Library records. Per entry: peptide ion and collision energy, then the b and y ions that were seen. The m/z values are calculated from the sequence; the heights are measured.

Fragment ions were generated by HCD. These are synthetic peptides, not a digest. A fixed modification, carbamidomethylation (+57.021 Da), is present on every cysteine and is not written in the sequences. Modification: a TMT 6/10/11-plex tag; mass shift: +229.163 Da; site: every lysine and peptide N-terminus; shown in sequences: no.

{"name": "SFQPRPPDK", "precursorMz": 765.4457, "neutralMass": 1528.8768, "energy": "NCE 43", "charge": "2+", "mz_values": [317.202,376.276,464.271,491.303,577.811,588.355,592.329,685.408,689.382,845.483,938.562,1154.616], "intensity_values": [49.0,99.0,44.0,7.0,14.0,30.0,100.0,85.0,11.0,21.0,8.0,43.0], "ion": ["b1","y1","b2","y2","b8²⁺","y3","b3","y4","b4","b5","y6","b8"]}

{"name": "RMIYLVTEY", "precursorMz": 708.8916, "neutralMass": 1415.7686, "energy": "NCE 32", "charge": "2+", "mz_values": [182.081,311.124,386.271,397.233,412.171,453.775,503.309,517.312,553.833,618.355,630.396,793.459,906.543,1005.612,1106.659,1235.702], "intensity_values": [18.0,5.0,5.0,19.0,11.0,62.0,71.0,2.0,63.0,100.0,8.0,24.0,61.0,59.0,19.0,14.0], "ion": ["y1","y2","b1","b4²⁺","y3","b5²⁺","b6²⁺","b2","b7²⁺","b8²⁺","b3","b4","b5","b6","b7","b8"]}

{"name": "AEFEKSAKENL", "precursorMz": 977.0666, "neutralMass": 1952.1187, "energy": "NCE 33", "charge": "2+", "mz_values": [301.207,430.250,575.829,577.318,624.390,706.361,732.445,762.445,789.977,803.482,826.967,854.498,890.514,911.519,1063.619,1150.651,1221.688,1247.772,1523.883], "intensity_values": [18.0,27.0,4.0,10.0,32.0,21.0,18.0,30.0,65.0,13.0,24.0,89.0,38.0,100.0,16.0,8.0,9.0,20.0,11.0], "ion": ["b1","b2","b6²⁺","b3","y7²⁺","b4","y4","y9²⁺","b8²⁺","y5","y10²⁺","b9²⁺","y6","b10²⁺","b5","b6","b7","y7","y9"]}

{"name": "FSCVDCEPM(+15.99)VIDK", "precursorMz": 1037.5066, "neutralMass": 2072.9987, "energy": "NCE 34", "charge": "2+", "mz_values": [376.276,377.239,464.271,474.275,491.303,604.387,624.301,703.455,723.370,838.397,947.543,998.427,1076.586,1127.470,1224.523,1236.617,1351.644,1470.626,1698.737], "intensity_values": [100.0,24.0,13.0,2.0,29.0,22.0,18.0,8.0,14.0,50.0,13.0,11.0,2.0,35.0,2.0,5.0,2.0,1.0,2.0], "ion": ["y1","b1","b2","y6²⁺","y2","y3","b3","y4","b4","b5","y6","b6","y7","b7","b8","y8","y9","b10","b12"]}

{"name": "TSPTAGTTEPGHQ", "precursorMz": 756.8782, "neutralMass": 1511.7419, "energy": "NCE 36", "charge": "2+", "mz_values": [147.076,284.135,331.218,341.157,418.250,438.210,567.252,616.350,668.300,683.844,687.387,744.409,826.369,845.457,946.504,1075.547,1095.506,1172.600,1182.539,1229.621], "intensity_values": [10.0,65.0,18.0,14.0,30.0,100.0,2.0,14.0,3.0,9.0,22.0,19.0,2.0,23.0,26.0,77.0,2.0,4.0,2.0,26.0], "ion": ["y1","y2","b1","y3","b2","y4","y5","b4","y6","b12²⁺","b5","b6","y8","b7","b8","b9","y11","b10","y12","b11"]}

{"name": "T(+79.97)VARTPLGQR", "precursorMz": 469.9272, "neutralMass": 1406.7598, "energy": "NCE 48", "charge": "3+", "mz_values": [175.119,285.672,303.178,360.199,369.199,411.184,414.246,449.764,473.283,499.299,553.302,570.336,581.290,671.383], "intensity_values": [100.0,10.0,6.0,57.0,5.0,10.0,3.0,10.0,39.0,8.0,18.0,82.0,2.0,19.0], "ion": ["y1","y5²⁺","y2","y3","b4²⁺","b1","y7²⁺","y8²⁺","y4","y9²⁺","b8²⁺","y5","b3","y6"]}

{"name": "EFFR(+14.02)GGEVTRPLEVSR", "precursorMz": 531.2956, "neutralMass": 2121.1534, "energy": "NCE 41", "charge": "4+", "mz_values": [175.119,262.151,350.703,359.213,361.219,412.237,428.754,440.748,469.258,474.928,479.277,490.262,490.611,506.281,507.279,528.812,533.780,539.634,544.974,583.314,587.988,588.657,593.333,603.346,621.010,621.844,633.838,650.021,650.354,653.350,700.399,711.888,808.947,882.481,1066.552], "intensity_values": [67.0,16.0,17.0,48.0,45.0,9.0,4.0,2.0,10.0,21.0,14.0,51.0,1.0,56.0,18.0,33.0,99.0,3.0,7.0,32.0,37.0,37.0,7.0,31.0,6.0,15.0,22.0,18.0,91.0,22.0,100.0,2.0,3.0,3.0,2.0], "ion": ["y1","y2","y6²⁺","b1","y3","b4²⁺","y7²⁺","b5²⁺","b6²⁺","b10³⁺","y8²⁺","y4","y13³⁺","b2","b11³⁺","y9²⁺","b7²⁺","y14³⁺","b12³⁺","b8²⁺","b13³⁺","y15³⁺","y10²⁺","y5","b14³⁺","y11²⁺","b9²⁺","b15³⁺","y12²⁺","b3","y6","b10²⁺","y14²⁺","y15²⁺","b7"]}